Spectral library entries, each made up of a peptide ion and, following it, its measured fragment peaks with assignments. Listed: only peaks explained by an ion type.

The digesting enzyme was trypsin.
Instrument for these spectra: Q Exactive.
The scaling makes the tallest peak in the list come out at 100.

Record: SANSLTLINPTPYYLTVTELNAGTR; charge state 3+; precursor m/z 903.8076
  187.144; 7 = int. LT-28
  199.107; 4 = int. PT
  201.122; 4 = int. SL
  202.082; 7 = int. NS
  212.102; 19 = int. NP
  215.138; 11 = int. LT
  228.134; 4 = int. IN
  231.097; 4 = int. TE
  233.129; 28 = int. PY-28
  255.109; 4 = b3-18
  261.123; 33 = int. PY
  273.119; 7 = b3
  276.164; 3 = y2
  313.150; 8 = int. NPT
  333.187; 12 = y3
  342.143; 18 = b4-18
  360.151; 11 = b4
  404.225; 15 = y4
  424.185; 25 = int. PYY
  455.223; 13 = b5-18
  473.235; 8 = b5
  501.238; 3 = y5-17
  518.268; 28 = y5
  537.271; 9 = int. PYYL
  556.272; 13 = b6-18
  574.280; 7 = b6
  631.352; 46 = y6
  669.356; 15 = y12^2
  670.342; 11 = b7-17
  687.367; 8 = b7
  742.384; 3 = y7-18
  760.393; 35 = y7
  782.437; 10 = b8-18
  783.418; 8 = b8-17
  800.444; 8 = b8
  844.420; 4 = y8-17
  861.441; 100 = y8
  960.511; 44 = y9
  1061.559; 54 = y10
  1174.641; 21 = y11
  1579.809; 6 = y14-18
  1597.826; 36 = y14
Certainty: confident